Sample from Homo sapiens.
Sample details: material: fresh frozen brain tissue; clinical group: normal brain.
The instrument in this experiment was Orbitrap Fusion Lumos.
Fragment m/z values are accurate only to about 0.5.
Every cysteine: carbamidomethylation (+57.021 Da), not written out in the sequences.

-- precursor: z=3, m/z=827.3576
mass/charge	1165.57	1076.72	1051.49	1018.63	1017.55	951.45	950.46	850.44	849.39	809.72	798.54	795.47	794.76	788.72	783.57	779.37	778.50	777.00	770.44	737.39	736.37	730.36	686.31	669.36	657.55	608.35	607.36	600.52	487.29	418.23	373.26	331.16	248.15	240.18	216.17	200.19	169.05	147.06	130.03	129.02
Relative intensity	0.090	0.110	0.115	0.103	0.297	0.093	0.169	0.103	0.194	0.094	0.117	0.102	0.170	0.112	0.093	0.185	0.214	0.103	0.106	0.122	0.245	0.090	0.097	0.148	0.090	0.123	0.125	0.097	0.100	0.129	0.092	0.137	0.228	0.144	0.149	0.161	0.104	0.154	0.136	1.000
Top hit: none found